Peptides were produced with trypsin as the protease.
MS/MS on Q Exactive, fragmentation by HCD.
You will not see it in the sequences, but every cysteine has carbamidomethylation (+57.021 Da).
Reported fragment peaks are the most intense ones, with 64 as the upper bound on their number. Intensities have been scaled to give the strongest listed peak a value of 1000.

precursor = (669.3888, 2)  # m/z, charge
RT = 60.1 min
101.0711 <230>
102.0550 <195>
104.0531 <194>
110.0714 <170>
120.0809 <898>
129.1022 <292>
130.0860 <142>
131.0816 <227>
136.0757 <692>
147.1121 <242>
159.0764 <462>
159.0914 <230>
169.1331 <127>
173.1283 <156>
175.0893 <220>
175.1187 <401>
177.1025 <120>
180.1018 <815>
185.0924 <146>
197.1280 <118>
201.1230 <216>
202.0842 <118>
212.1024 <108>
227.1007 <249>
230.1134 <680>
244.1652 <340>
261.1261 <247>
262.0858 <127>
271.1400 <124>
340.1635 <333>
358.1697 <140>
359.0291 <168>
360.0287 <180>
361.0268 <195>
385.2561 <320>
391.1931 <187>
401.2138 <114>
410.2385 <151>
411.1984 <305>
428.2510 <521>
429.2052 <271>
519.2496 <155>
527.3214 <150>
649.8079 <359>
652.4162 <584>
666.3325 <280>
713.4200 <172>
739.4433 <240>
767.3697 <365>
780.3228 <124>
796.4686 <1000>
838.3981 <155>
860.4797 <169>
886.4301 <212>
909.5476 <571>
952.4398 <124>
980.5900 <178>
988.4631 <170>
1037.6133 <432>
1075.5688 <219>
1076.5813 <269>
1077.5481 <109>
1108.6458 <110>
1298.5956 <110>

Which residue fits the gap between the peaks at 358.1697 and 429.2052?
Measured gap 71.0355 versus residue mass 71.0371: a match to alanine (A).

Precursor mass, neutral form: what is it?
1336.763 Da, found by subtracting 1.00728 from the m/z and multiplying the difference by 2.

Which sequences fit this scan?
SAAAGALGSPGLPLR 90%

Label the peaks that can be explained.
  175.1187 y1
  385.2561 y3
  652.4162 y6
  739.4433 y7
  796.4686 y8
  909.5476 y9
  980.5900 y10
  1037.6133 y11
  1108.6458 y12
  159.0764 b2
  230.1134 b3
  358.1697 b5
  429.2052 b6
  212.1024 b3-H2O
  340.1635 b5-H2O
  411.1984 b6-H2O
  131.0816 a2
  401.2138 a6
  271.1400 AAAG internal

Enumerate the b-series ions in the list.
b2, b3, b5 and b6.

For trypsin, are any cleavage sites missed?
None were missed.

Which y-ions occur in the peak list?
y1, y3, y6, y7, y8, y9, y10, y11 and y12.

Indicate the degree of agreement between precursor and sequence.
theoretical_mz=669.3804; error=+12.5 ppm.